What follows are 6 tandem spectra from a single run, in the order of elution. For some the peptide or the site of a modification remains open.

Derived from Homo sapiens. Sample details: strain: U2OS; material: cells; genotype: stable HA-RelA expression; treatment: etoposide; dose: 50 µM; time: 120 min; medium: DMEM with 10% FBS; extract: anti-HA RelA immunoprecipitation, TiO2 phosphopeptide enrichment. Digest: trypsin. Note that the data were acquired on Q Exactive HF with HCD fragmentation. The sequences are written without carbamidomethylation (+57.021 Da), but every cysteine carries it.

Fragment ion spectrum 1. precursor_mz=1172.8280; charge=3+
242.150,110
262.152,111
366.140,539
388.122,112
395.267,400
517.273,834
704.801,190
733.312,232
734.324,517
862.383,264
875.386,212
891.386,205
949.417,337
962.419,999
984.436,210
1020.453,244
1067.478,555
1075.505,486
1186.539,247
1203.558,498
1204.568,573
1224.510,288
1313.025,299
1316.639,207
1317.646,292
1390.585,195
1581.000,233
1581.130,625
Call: LQGTSSHSADT[Phospho]PEASLDSGEGPSGM[Oxidation]ASQGCPSASR isolated at M+1
Assignment confidence: toss-up
Alternative assignments: LQGTSSHSADTPEAS[Phospho]LDSGEGPSGM[Oxidation]ASQGCPSASR isolated at M+1 (long shot); LQGTSSHSADTPEASLDS[Phospho]GEGPSGM[Oxidation]ASQGCPSASR isolated at M+1 (long shot)
Too few site-determining ions to place the modification firmly.
Precursor neutral mass: 3515.462 Da (M+1 peak)
Annotation, taking the likeliest candidate: 517.273 [y5], 1067.478 [b11-98], 734.324 [y7], 949.417 [y9], 1224.510 [y12], 862.383 [y8], 1020.453 [y10], 733.312 [y15^2+], 984.436 [b10], 1390.585 [y14-18], 704.801 [y14^2+], 262.152 [y2], 242.150 [b2]

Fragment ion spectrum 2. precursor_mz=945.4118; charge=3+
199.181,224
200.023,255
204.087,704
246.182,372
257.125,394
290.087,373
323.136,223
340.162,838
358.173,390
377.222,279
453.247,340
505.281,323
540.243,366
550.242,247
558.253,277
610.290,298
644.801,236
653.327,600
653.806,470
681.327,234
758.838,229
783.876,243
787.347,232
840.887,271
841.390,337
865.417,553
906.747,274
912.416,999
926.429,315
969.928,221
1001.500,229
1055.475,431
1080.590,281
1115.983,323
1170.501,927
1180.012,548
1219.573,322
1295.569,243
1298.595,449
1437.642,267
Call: LLDDRHDS[Phospho]GLDSMKDEEYEQMVK isolated at M+1
Assignment confidence: near certain
Molecular formula: C114H182N31O47PS2 | Matched intensity: 54% | Precursor neutral mass: 2833.214 Da (M+1 peak) | Order not shown by the fragments: L1-D7, S8-D11, S12-M13, E17-E19, V22-K23
Annotation: 912.416 [prec-98^3+], 1170.501 [y9], 865.417 [b7], 1180.012 [b20-98^2+], 653.806 [b12-98^2+], 1298.595 [y10], 1055.475 [y8], 246.182 [y2], 841.390 [b15-98^2+ isotope], 1115.983 [b19-98^2+], 505.281 [y4], 1219.573 [b11-98], 926.429 [y7], 610.290 [b11-98^2+], 377.222 [y3], 840.887 [b15-98^2+], 1437.642 [b13-98], 758.838 [y12^2+], 199.181 [a2], 969.928 [b17-98^2+]

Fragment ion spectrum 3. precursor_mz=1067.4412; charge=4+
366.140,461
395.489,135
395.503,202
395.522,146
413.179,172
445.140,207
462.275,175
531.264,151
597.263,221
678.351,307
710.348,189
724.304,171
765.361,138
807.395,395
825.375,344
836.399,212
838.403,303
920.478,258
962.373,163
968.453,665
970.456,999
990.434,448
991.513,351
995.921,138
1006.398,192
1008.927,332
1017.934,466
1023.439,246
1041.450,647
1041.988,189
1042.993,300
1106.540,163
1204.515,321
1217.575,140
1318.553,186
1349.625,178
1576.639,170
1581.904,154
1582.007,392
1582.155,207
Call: HSTSPSLDSEYNEELNEDDSQS[Phospho]DEKDQDAIETDAMIK isolated at M+1
Assignment confidence: toss-up
Alternative assignments: HSTSPSLDSEYNEELNEDDS[Phospho]QSDEKDQDAIETDAMIK isolated at M+1 (long shot); HSTSPSLDSEYNEELN[Deamidated]EDDSQS[Phospho]DEKDQDAIETDAMIK (long shot)
Precursor neutral mass: 4265.736 Da (M+1 peak)
Annotation, taking the likeliest candidate: 1041.450 [b10], 807.395 [y7], 991.513 [y9], 825.375 [b8], 1008.927 [y17^2+], 1204.515 [b11], 678.351 [y6], 920.478 [y8], 1023.439 [b10-18], 597.263 [b6], 710.348 [b7], 1318.553 [b12], 1349.625 [y12], 462.275 [y4], 413.179 [b4], 724.304 [b13^2+], 1576.639 [b14], 1106.540 [y10], 1217.575 [y11-17]

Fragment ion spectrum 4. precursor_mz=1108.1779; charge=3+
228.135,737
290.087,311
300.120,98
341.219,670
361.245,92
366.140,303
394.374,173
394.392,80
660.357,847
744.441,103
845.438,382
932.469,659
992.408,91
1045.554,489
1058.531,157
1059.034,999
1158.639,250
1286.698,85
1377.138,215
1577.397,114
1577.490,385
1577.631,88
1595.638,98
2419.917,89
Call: NIIMPEEEHQQNS[Phospho]EEFQIISGQPSDTLK isolated at M+1
Assignment confidence: toss-up
Alternative assignments: NIIMPEEEHQQN[Deamidated]S[Phospho]EEFQIISGQPSDTLK (long shot); NIIMPEEEHQ[Deamidated]QNS[Phospho]EEFQIISGQPSDTLK (long shot); NIIMPEEEHQQ[Deamidated]NS[Phospho]EEFQIISGQPSDTLK (long shot)
The 1 Da shift has two readings: isotope or deamidation.
Precursor neutral mass: 3321.512 Da (M+1 peak)
Annotation, taking the likeliest candidate: 660.357 [y6], 228.135 [b2], 341.219 [b3], 932.469 [y9], 1045.554 [y10], 845.438 [y8], 1158.639 [y11], 300.120 [int PSD], 361.245 [y3], 1286.698 [y12]

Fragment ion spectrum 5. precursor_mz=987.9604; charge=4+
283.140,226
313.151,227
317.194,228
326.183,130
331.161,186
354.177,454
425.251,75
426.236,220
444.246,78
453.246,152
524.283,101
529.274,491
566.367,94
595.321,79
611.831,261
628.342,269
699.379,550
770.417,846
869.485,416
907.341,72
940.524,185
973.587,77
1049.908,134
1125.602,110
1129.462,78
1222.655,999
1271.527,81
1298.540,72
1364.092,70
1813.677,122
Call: TQTLPSENSEESRVES[Phospho]TADDLGDALPGGAAVAAVPDAAR isolated at M+1
Assignment confidence: long shot
Alternative assignments: TQTLPSENS[Phospho]EESRVESTADDLGDALPGGAAVAAVPDAAR isolated at M+1 (long shot); TQTLPSENSEES[Phospho]RVESTADDLGDALPGGAAVAAVPDAAR isolated at M+1 (long shot); TQTLPS[Phospho]ENSEESRVESTADDLGDALPGGAAVAAVPDAAR isolated at M+1 (long shot)
Too few site-determining ions to place the modification firmly.
Precursor neutral mass: 3947.812 Da (M+1 peak)
Annotation, taking the likeliest candidate: 1222.655 [y14], 770.417 [y8], 699.379 [y7], 529.274 [y5], 354.177 [int PGGAA], 869.485 [y9], 611.831 [y14^2+], 317.194 [y3], 313.151 [b3-18], 283.140 [int PGGA], 426.236 [b4-18], 331.161 [b3], 940.524 [y10], 453.246 [int PGGAAV], 1125.602 [y13], 1271.527 [b23^2+], 444.246 [b4], 1298.540 [b24-17^2+]

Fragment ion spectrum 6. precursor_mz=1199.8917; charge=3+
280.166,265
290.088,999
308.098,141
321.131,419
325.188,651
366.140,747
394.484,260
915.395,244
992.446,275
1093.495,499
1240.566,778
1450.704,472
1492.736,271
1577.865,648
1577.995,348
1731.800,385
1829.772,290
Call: GSLLSWSSAPCPSLPQVPDS[Phospho]PIFTNSLCNQEK isolated at M+1
Assignment confidence: toss-up
Precursor neutral mass: 3596.653 Da (M+1 peak)
Annotation: 1240.566 [y10], 325.188 [int PQV], 1093.495 [y9], 1450.704 [y12], 1731.800 [y15-98], 1829.772 [y15], 992.446 [y8], 915.395 [y15^2+]